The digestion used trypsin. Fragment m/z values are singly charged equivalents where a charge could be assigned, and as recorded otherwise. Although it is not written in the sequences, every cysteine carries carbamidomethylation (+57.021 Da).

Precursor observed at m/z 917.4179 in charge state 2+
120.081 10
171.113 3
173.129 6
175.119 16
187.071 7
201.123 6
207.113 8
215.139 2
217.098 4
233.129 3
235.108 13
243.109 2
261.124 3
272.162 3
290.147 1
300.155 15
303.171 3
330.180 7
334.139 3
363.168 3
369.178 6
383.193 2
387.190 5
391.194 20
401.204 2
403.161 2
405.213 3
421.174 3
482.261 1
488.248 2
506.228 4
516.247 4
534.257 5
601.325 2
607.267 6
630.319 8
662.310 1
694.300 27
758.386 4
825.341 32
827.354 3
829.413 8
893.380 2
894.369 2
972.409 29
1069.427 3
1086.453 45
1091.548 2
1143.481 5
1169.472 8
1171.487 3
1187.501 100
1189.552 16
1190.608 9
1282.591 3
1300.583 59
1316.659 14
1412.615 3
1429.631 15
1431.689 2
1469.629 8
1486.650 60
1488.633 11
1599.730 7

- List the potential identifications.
  FSIGEITNFMSTDTDR (confidence 0.99)

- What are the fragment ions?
  175.12  y(1)
290.15  y(2)
391.19  y(3)
607.27  y(5)
694.30  y(6)
825.34  y(7)
972.41  y(8)
1086.45  y(9)
1187.50  y(10)
1300.58  y(11)
1429.63  y(12)
1486.65  y(13)
1599.73  y(14)
235.11  b(2)
405.21  b(4)
534.26  b(5)
1069.43  y(9)-NH3
1469.63  y(13)-NH3
217.10  b(2)-H2O
330.18  b(3)-H2O
516.25  b(5)-H2O
207.11  a(2)
171.11  internal IG
173.13  internal SI-CO
187.07  internal GE
201.12  internal SI
215.14  internal IT
300.16  internal IGE
363.17  internal TNF
387.19  internal SIGE
401.20  internal GEIT
120.08  immonium F

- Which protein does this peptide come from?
  Uncharacterized protein LOC118264894 isoform X1 (LOC118264894, A0A9R0CYD1, Spodoptera frugiperda), residues 430 to 445 (not unique: other genes encoding it, 2).

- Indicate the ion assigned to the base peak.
  Ion: y(10). m/z: 1187.501. Corresponds to the last 10 residues (TNFMSTDTDR), charge 1+.